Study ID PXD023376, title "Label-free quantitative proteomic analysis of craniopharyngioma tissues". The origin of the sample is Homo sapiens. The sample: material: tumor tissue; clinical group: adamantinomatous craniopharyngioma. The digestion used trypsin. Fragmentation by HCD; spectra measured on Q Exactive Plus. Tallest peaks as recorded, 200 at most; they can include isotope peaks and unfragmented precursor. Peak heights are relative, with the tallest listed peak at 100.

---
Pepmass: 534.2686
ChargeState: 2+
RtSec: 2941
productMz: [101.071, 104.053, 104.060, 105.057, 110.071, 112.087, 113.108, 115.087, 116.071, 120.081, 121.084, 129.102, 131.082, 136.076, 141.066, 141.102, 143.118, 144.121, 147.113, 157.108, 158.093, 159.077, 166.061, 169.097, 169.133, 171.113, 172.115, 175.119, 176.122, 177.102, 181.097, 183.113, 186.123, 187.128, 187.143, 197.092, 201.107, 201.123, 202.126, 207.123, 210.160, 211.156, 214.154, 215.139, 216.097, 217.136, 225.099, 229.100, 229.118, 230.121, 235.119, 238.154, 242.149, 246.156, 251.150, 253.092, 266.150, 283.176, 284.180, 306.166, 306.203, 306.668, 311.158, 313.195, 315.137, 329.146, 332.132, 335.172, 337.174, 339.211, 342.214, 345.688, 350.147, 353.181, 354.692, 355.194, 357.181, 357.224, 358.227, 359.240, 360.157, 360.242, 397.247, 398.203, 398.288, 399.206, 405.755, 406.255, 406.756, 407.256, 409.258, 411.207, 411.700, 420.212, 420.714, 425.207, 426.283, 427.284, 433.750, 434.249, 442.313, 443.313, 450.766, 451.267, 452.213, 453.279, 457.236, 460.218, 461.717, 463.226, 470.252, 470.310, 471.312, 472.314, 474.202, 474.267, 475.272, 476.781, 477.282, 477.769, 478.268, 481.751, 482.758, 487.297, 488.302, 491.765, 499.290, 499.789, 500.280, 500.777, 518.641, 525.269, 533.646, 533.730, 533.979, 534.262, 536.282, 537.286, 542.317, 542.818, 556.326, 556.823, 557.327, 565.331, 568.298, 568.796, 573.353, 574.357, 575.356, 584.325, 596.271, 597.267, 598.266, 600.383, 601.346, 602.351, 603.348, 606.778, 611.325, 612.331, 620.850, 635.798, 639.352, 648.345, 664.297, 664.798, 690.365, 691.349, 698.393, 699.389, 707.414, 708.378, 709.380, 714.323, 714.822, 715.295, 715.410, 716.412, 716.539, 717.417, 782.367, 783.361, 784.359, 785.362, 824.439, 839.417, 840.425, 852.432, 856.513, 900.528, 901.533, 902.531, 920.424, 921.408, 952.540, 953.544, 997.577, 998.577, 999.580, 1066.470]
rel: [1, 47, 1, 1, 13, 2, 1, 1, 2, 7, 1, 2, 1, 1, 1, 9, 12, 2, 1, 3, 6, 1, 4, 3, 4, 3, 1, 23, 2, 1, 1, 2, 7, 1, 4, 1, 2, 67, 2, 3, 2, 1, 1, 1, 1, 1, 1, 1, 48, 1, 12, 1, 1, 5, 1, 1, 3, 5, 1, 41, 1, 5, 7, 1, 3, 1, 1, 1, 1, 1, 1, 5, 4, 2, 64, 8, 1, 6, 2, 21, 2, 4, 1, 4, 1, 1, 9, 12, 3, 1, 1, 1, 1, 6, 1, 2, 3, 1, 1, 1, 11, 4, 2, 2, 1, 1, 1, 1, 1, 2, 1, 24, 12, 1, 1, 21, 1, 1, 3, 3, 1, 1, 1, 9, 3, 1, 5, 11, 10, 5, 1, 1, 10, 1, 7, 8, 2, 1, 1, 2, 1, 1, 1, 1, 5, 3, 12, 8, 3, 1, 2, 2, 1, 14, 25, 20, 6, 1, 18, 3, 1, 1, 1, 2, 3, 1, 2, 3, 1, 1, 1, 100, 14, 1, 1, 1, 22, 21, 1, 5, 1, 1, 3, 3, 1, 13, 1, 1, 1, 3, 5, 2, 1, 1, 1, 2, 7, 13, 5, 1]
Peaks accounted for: y6 708.378, a2 201.123, y6²⁺ 354.692, b2 229.118, imm M 104.053, y5²⁺ 306.166, y1 175.119, y4 474.267, y3 359.240, y5 611.325, y6 isotope 709.380, y7 839.417, imm H 110.071, int PH 235.119, y6²⁺ isotope 355.194, int PHDLA 534.262, y1-NH3 158.093, y7²⁺ 420.212, y5²⁺ isotope 306.668, y2 246.156, y6-H2O²⁺ 345.688, y3 isotope 360.242, int PHD 350.147, y6-NH3 691.349, y1-H2O 157.108, int PH-CO 207.123, y5 isotope 612.331, a2 isotope 202.126, int MP-CO 201.107, b3 360.157, int PHDL 463.226, imm R-NH3 112.087, y1 isotope 176.122, y6-H2O 690.365, y3-NH3 342.214, y7 isotope 840.425, int HD 253.092, b2 isotope 230.121, int HD-CO 225.099, int MP 229.100, y7-H2O²⁺ 411.207, y4-NH3 457.236, imm M isotope 105.057, y4 isotope 475.272, y7²⁺ isotope 420.714
Sequence: DLMPHDLAR (prob. 0.99)
Formula: C45H74N14O14S
Theoretical neutral mass: 1066.5230 Da
Mass error: -0.3 ppm
Matched intensity: 53%
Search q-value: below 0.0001
From protein: Trifunctional enzyme subunit beta, mitochondrial (HADHB, P55084)
Position in protein: 73-81
Organism: Homo sapiens
Stretches of unproven order: D1-L2